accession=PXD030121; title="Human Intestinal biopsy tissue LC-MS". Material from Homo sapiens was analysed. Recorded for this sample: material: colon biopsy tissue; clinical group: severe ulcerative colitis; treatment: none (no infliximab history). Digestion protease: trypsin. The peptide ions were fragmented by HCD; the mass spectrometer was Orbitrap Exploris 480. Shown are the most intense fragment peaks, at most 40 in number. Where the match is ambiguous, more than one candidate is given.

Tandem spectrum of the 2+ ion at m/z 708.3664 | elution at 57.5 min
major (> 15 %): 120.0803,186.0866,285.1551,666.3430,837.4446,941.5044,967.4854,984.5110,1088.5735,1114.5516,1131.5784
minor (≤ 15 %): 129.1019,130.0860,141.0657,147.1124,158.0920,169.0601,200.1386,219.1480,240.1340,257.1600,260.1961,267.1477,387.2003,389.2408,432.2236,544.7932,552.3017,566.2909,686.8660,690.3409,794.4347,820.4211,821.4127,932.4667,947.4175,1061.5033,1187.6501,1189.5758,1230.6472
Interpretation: ANVFFK(+43.01)NYEIK (0.90)
Formula: C67H98N16O18 | Calculated mass: 1414.7245 Da | Share of listed intensity explained: 71% | Backbone bonds with an ion: 9 of 10 | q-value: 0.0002 | Protein: Actin-related protein 2/3 complex subunit 3 (ARPC3, O15145) | Organism: Homo sapiens | Precursor neutral mass: 1414.718 Da
Fragment ions:
imm(F): 120.0803
y1-H2O: 129.1019
y1-NH3: 130.0860
y1: 147.1124
a2: 158.0920
b2-NH3: 169.0601
b2: 186.0866
a3: 257.1600
y2: 260.1961
b3-H2O: 267.1477
b3: 285.1551
y3: 389.2408
b4: 432.2236
y4: 552.3017
y8^2: 566.2909
y5: 666.3430
y6-NH3: 820.4211
y6: 837.4446
y7-NH3: 967.4854
y7: 984.5110
y8-NH3: 1114.5516
y8: 1131.5784
y9: 1230.6472